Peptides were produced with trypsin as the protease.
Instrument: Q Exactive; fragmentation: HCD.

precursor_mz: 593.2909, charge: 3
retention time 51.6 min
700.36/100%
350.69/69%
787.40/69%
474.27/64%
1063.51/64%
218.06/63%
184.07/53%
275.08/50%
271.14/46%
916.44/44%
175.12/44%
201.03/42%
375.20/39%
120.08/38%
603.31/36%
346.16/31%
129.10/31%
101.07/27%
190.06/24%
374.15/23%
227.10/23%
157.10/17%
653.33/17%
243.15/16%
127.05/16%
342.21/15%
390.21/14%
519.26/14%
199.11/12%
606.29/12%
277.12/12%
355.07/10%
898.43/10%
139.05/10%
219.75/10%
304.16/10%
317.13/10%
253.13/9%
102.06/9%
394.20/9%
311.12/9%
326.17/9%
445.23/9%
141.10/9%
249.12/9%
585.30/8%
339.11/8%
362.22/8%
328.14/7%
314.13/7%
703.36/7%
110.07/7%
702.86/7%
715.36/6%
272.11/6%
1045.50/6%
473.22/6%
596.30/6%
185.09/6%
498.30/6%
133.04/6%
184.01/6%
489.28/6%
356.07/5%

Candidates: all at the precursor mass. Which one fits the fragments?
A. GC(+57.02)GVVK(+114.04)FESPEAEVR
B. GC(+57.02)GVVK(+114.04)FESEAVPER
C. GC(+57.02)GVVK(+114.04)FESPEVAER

Choice C, GC(+57.02)GVVK(+114.04)FESPEVAER. b and y ions that find a matching peak: 16 for A, 15 for B and 18 for C.

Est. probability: 99%
Marked peaks:
- 102.06: imm. E
- 120.08: imm. F
- 129.10: internal GV-CO
- 133.04: imm. C(cam)
- 157.10: internal GV
- 175.12: y(1)
- 185.09: internal SP
- 190.06: a(2)
- 199.11: internal PE-CO
- 218.06: b(2)
- 227.10: internal PE
- 249.12: internal FE-CO
- 275.08: b(3)
- 277.12: internal FE
- 304.16: y(2)
- 314.13: internal ESP
- 317.13: internal C(+57.02)GV
- 326.17: internal PEV
- 342.21: internal VK(+114.04)
- 346.16: a(4)
- 350.69: y(6)++
- 362.22: internal K(+114.04)F-CO
- 374.15: b(4)
- 375.20: y(3)
- 390.21: internal K(+114.04)F
- 394.20: y(7)++
- 445.23: a(5)
- 473.22: b(5)
- 474.27: y(4)
- 489.28: internal VK(+114.04)F
- 498.30: internal GVVK(+114.04)
- 519.26: internal K(+114.04)FE
- 585.30: y(5)-H2O
- 603.31: y(5)
- 606.29: internal K(+114.04)FES
- 653.33: y(10)++
- 700.36: y(6)
- 702.86: y(11)++
- 703.36: y(11)++ M+1
- 715.36: b(6)
- 787.40: y(7)
- 898.43: y(8)-H2O
- 916.44: y(8)
- 1045.50: y(9)-H2O
- 1063.51: y(9)